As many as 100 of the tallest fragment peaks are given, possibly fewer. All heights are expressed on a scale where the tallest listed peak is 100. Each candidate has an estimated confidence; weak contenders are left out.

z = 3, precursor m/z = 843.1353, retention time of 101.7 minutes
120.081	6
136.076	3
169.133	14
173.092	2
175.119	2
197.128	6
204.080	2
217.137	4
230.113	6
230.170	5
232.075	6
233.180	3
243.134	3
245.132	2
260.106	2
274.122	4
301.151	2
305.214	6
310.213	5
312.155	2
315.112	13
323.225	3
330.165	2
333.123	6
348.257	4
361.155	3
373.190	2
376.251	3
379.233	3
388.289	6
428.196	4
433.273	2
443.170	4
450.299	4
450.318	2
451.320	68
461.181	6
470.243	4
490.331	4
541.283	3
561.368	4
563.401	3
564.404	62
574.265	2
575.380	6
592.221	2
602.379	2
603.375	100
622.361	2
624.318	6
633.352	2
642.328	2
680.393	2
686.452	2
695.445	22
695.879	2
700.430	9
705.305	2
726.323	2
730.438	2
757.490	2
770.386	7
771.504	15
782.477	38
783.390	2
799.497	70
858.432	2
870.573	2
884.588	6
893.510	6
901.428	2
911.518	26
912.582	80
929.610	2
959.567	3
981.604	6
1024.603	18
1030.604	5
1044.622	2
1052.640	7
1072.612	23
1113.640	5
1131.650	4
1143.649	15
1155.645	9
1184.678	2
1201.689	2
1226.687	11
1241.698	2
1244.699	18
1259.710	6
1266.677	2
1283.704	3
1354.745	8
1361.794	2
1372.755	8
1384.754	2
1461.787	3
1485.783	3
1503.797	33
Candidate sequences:
* [TMTpro]-AGK[Acetyl]PVIC[Carbamidomethyl]ATQMLESMIK[TMTpro]	90%
Mods: a TMTpro tag on the N-terminus, acetylation on K3, carbamidomethylation on C7 and a TMTpro tag on K17; Elemental formula: C98[13C]14H193N23[15N]4O31S3; Precursor mass error: -1.1 ppm; Bond coverage: 16 of 16; Measured neutral mass: 2526.384 Da; Order not shown by the fragments: none
Matched peaks: 169.133 is int PV-CO, 173.092 is int AT, 197.128 is int PV, 204.080 is int C[Carbamidomethyl]A-CO, 217.137 is int ML-CO, 230.113 is int TQ, 232.075 is int C[Carbamidomethyl]A, 243.134 is int LE, 245.132 is int ML, 260.106 is int QM, 274.122 is int IC[Carbamidomethyl], 301.151 is int ATQ, 305.214 is cleaved tag, 310.213 is int PVI, 312.155 is int LES-H2O, 315.112 is int C[Carbamidomethyl]AT-H2O, 330.165 is int LES, 333.123 is int C[Carbamidomethyl]AT, 348.257 is a1, 361.155 is int TQM, 373.190 is int VIC[Carbamidomethyl], 376.251 is b1, 433.273 is b2, 451.320 is y1, 461.181 is int C[Carbamidomethyl]ATQ, 470.243 is int PVIC[Carbamidomethyl], 541.283 is int PVIC[Carbamidomethyl]A, 564.404 is y2, 575.380 is a3, 603.375 is b3, 633.352 is y8-H2O++, 642.328 is int PVIC[Carbamidomethyl]AT, 695.445 is y3, 700.430 is b4, 771.504 is a5, 782.477 is y4, 799.497 is b5, 884.588 is a6, 893.510 is y5-H2O, 911.518 is y5, 912.582 is b6, 1024.603 is y6, 1044.622 is a7, 1072.612 is b7, 1143.649 is b8, 1155.645 is y7, 1226.687 is b9-H2O, 1244.699 is b9, 1266.677 is y8-NH3, 1283.704 is y8, 1354.745 is b10-H2O, 1372.755 is b10, 1384.754 is y9, 1485.783 is b11-H2O, 1503.797 is b11

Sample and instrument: The biological source of the sample is Rattus norvegicus. Sample conditions: material: hippocampus; time: aged (70 weeks old at start); tmt mix: ethanol gavage and water gavage rats; fraction: 16. The proteins had been digested by trypsin. Instrument: Q Exactive HF.